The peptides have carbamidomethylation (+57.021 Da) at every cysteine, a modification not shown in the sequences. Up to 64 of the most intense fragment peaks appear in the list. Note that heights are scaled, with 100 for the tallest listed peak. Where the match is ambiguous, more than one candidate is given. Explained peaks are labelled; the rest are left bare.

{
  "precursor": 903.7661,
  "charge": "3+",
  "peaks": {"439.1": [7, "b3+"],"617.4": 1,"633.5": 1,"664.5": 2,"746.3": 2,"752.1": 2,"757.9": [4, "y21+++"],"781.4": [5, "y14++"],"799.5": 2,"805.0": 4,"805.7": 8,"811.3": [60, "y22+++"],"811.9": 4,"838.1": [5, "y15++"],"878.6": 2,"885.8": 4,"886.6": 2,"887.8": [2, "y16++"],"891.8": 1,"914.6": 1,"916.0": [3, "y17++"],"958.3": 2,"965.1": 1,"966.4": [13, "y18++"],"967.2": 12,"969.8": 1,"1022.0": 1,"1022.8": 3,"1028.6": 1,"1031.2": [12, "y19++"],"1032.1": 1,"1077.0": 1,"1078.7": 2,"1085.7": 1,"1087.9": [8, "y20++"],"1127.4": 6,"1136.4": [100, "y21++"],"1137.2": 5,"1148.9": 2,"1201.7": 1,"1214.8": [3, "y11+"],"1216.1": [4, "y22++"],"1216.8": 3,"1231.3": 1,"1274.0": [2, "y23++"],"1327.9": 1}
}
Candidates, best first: {"YDCPLETGVIAYLEGNGSHTIAYR(+10)": "99%"}
PTMs: a heavy SILAC label on R24 | Molecular formula: C113[13C]6H179N27[15N]4O39S | Monoisotopic mass: 2708.2780 Da | Precursor mass error: -0.6 ppm | Source protein: Uncharacterized hydrolase SAV1398 (SAV1398, Q99U87) | Position in protein: 42-65 | Organism: Staphylococcus aureus | Residues whose order the peaks leave open: A11-L13, E14-R24

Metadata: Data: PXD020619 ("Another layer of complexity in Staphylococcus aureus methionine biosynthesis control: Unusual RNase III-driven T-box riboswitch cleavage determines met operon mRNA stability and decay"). Sample species: Staphylococcus aureus subsp. aureus str. Newman. The sample: strain: Newman; material: cells; medium: chemically defined medium without methionine; treatment: methionine addition after methionine deprivation; dose: 10 mM methionine. Digest: trypsin. The fragment scans are low resolution (about ±0.5 m/z).